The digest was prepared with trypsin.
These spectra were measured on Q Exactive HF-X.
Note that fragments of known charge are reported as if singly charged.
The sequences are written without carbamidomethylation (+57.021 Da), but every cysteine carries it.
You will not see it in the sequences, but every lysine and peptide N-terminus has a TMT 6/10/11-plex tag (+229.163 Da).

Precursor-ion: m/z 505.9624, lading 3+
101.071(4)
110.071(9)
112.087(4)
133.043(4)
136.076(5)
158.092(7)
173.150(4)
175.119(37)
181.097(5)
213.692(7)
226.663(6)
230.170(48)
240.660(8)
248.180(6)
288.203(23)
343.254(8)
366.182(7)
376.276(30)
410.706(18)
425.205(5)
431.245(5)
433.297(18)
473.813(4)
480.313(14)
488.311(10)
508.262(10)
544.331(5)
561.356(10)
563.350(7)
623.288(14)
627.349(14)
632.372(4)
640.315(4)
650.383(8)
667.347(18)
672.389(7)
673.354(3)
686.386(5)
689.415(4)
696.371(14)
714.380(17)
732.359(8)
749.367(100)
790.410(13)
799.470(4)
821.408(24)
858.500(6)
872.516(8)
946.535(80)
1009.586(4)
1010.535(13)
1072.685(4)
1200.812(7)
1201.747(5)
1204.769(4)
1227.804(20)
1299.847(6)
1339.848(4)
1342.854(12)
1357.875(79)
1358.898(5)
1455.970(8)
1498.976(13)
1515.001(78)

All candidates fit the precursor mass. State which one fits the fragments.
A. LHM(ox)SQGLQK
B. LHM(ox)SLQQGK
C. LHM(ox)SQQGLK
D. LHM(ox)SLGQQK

B; LHM(ox)SLQQGK.

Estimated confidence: confident, 99%
Fragment assignments: 376.276 = y1, 433.297 = y2, 561.356 = y3, 689.415 = y4, 343.254 = b1, 480.313 = b2, 240.660 = b2^2+, 627.349 = b3, 714.380 = b4, 544.331 = y3-NH3, 672.389 = y4-NH3, 563.350 = b3-CH4SO, 650.383 = b4-CH4SO, 696.371 = b4-H2O, 686.386 = a4, 101.071 = imm(Q), 110.071 = imm(H), 230.170 = whole tag